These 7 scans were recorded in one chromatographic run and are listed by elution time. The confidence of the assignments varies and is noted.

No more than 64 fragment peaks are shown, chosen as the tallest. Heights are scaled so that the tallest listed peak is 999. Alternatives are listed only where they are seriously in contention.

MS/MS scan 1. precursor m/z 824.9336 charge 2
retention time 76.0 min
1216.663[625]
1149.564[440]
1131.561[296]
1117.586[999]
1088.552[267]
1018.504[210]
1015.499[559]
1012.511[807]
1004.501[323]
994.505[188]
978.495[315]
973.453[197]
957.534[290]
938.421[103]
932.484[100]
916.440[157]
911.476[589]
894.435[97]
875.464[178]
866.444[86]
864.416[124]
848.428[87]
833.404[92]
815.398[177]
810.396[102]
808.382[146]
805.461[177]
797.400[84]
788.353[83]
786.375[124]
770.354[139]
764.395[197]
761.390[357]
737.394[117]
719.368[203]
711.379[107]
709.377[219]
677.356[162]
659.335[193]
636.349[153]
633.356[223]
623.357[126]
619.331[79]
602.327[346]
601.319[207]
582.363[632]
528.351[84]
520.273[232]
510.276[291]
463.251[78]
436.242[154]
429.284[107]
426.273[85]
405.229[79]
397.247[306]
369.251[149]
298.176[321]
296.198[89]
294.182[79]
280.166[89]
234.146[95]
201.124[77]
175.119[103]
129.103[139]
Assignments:
mz,ion
234.146,y2+ +SK
463.251,y4+ +TQ
520.273,y5+ +G
633.356,y6+ +L
764.395,y7+ +M
911.476,y8+ +F
1012.511,y9+ +T
1149.564,y10+ +H
636.349,b6+
737.394,b7+ +T
1015.499,b9+ +FM
129.103,y1-H2O+
894.435,y8-NH3+
994.505,y9-H2O+
1131.561,y10-H2O+
296.198,b3-H2O+
619.331,b6-NH3+
866.444,b8-H2O+
ID: VLTANHTFMLGTQSK with an M+1 precursor
Probability: 99%
Modified residues: none
Chemical formula: C72H118N20O22S
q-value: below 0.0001
From protein: Eukaryotic porin domain-containing protein (BN1205_071460, B6KRZ3)

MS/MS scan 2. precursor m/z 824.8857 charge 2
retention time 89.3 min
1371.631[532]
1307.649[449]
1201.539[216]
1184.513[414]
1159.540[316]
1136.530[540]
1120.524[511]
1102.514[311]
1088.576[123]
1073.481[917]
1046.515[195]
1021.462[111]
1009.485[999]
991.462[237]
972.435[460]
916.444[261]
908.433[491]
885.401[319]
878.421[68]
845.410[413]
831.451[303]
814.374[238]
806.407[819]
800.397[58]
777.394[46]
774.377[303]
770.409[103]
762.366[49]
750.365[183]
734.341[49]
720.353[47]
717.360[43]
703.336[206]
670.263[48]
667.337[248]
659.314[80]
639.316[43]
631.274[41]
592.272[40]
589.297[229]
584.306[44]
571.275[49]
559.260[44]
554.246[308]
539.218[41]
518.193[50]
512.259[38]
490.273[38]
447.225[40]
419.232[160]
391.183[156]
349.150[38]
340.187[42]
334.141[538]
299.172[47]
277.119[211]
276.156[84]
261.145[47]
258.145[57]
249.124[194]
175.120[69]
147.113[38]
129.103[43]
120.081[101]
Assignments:
mz,ion
147.113,y1+ +K
276.156,y2+ +E
391.183,y3+ +D
554.246,y4+ +Y
667.337,y5+ +L
814.374,y6+ +M[+15.9949]
885.401,y7+ +A
972.435,y8+ +S
1073.481,y9+ +T
1201.539,y10+ +Q
277.119,b2+ +FE
334.141,b3+ +G
447.225,b4+ +L
129.103,y1-H2O+
258.145,y2-H2O+
750.365,y6-CH4SO+
908.433,y8-CH4SO+
1009.485,y9-CH4SO+
1184.513,y10-NH3+
592.272,y10-H2O++
1307.649,y12-CH4SO+
249.124,a2+
419.232,a4+
299.172,GLQ internal
539.218,M[+15.9949]LYD internal
120.081,imm. F
ID: FEGLQTSAM[+15.9949]LYDEK with an M+1 precursor
Probability: 99%
Modified residues: oxidation on M9
Chemical formula: C72H110N16O26S
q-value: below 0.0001

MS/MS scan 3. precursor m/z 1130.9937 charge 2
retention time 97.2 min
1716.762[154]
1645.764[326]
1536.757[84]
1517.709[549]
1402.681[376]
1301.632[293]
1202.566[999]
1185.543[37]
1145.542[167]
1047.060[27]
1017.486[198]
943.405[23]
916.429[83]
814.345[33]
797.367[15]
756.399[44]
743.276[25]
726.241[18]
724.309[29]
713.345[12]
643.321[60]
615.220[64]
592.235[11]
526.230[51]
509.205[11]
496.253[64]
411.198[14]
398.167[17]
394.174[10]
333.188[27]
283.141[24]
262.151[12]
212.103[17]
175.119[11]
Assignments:
mz,ion
175.119,y1+ +R
262.151,y2+ +S
333.188,y3+ +A
496.253,y4+ +Y
643.321,y5+ +F
756.399,y6+ +L
916.429,y7+ +C[+57.0215]
1017.486,y8+ +T
1145.542,y9+ +Q
1202.566,y10+ +G
1301.632,y11+ +V
1402.681,y12+ +T
1517.709,y13+ +D
1645.764,y14+ +Q
615.220,b6+
743.276,b7+ +Q
1185.543,y10-NH3+
212.103,PN internal
283.141,PNA internal
398.167,DPNA internal
411.198,PNAQ internal
526.230,PNAQD internal
ID: GC[+57.0215]DPNAQDTVGQTC[+57.0215]LFYASR with an M+1 precursor
Probability: 99%
Modified residues: carbamidomethylation on C2 and carbamidomethylation on C14
Chemical formula: C93H142N28O34S2
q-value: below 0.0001
From protein: 26S proteasome non-ATPase regulatory subunit,putative (BN1205_049350, B9Q0T7)

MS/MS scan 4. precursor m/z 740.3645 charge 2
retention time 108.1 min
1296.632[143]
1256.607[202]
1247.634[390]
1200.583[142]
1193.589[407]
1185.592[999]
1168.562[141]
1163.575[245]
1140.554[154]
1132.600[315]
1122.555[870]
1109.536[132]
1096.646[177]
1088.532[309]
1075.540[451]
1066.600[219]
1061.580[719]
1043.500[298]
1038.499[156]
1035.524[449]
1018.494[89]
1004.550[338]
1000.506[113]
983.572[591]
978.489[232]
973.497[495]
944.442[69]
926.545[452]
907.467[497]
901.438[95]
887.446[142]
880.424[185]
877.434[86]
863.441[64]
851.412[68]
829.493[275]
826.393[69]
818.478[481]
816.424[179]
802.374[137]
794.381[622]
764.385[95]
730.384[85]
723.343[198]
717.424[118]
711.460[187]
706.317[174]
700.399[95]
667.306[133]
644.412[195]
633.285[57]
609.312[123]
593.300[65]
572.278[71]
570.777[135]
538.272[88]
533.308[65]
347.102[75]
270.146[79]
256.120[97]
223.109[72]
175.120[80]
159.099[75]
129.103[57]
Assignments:
mz,ion
175.120,y1+ +R
533.308,y5+
717.424,y7+ +AL
818.478,y8+ +T
1004.550,y9+ +W
1061.580,y10+ +G
1132.600,y11+ +A
1247.634,y12+ +D
347.102,b3+ +AC[+57.0215]D
700.399,y7-NH3+
ID: AC[+57.0215]DAGWTALTVASR with an M+1 precursor
Probability: 99%
Modified residues: carbamidomethylation on C2
Chemical formula: C62H99N19O21S
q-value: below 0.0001
From protein: Putative vacuolar protein sorting 16 (BN1205_011820, V4Z7C1)

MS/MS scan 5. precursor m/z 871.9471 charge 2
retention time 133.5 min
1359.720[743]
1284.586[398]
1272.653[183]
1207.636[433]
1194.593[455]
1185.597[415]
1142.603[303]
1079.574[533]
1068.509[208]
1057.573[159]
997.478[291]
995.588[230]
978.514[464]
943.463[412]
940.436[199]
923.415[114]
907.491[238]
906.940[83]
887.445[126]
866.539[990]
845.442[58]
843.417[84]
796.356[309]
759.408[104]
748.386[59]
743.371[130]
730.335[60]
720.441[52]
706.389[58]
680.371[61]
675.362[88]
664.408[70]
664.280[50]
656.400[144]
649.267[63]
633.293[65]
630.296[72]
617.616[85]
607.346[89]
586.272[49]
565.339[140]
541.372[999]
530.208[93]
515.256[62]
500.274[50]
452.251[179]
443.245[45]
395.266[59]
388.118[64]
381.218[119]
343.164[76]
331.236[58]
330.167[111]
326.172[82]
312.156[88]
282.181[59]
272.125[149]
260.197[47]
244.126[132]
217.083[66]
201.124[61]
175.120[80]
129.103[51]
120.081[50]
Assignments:
mz,ion
260.197,y2+ +LK
331.236,y3+ +A
541.372,y5+ +PL
656.400,y6+ +D
866.539,y8+ +PI
995.588,y9+ +E
1142.603,y10+ +M[+15.9949]
272.125,b3+ +DGV
343.164,b4+ +A
129.103,y1-H2O+
244.126,a3+
282.181,PLA internal
326.172,PID internal
395.266,PLAL internal
607.346,PIDPLA internal
ID: DGVAQEM[+15.9949]EPIDPLALK with an M+1 precursor
Probability: 98%
Modified residues: oxidation on M7
Chemical formula: C75H124N18O27S
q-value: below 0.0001

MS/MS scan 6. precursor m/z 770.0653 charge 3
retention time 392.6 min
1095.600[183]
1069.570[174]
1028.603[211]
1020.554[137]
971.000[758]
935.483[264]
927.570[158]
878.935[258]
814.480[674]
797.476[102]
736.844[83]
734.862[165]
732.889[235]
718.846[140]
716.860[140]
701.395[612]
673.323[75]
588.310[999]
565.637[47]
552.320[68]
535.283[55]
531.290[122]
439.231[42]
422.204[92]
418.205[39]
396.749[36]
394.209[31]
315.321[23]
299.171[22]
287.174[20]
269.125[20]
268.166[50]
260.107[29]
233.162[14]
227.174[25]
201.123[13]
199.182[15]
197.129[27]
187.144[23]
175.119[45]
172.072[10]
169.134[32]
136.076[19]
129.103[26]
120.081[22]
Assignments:
mz,ion
175.119,y1+ +R
418.205,y3+ +QD
531.290,y4+ +I
588.310,y5+ +G
701.395,y6+ +L
814.480,y7+ +L
927.570,y8+ +L
1028.603,y9+ +T
878.935,y15++
935.483,y16++ +I
971.000,y17++ +A
172.072,b2+ +GN
269.125,b3+ +P
439.231,b5+ +VA
552.320,b6+ +I
422.204,b5-NH3+
535.283,b6-NH3+
169.134,PV-CO internal
197.129,PV internal
199.182,LL-CO internal
227.174,LL internal
268.166,PVA internal
299.171,GIQ internal
120.081,imm. F
ID: GNPVAIAFEETETLLLGIQDR plus a sodium ion in place of a proton (+21.982 Da), site not determined
Probability: 90%
From protein: Translation initiation factor eIF2B subunit gamma (BN1205_038040, A0A125YNU4)

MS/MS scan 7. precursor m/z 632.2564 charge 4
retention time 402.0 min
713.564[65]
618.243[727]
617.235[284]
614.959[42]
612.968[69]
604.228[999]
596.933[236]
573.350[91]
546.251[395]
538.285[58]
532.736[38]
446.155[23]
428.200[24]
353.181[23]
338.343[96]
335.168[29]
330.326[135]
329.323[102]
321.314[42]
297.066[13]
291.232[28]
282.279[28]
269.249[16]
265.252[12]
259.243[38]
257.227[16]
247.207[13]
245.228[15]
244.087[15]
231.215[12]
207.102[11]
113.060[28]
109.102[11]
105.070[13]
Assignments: none made
ID: no confident match

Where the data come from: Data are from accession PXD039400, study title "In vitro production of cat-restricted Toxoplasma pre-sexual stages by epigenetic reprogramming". The study covers Homo sapiens and Toxoplasma gondii RH. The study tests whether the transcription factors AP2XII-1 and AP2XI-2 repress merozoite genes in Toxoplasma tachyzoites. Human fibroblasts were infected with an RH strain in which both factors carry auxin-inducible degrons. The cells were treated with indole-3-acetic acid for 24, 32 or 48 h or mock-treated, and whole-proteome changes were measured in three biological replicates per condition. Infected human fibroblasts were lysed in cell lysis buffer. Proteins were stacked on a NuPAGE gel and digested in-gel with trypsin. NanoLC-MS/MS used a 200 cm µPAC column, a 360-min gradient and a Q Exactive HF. Sample details: strain: RH AP2XII-1 mAID / AP2XI-2 mAID; material: infected human foreskin fibroblast cells; genotype: AP2XII-1 and AP2XI-2 conditional double knockdown (auxin-inducible degron); treatment: indole-3-acetic acid (AP2 depletion); time: 48 h; medium: DMEM with 10% fetal bovine serum. The digestion used trypsin. The data come from Q Exactive HF.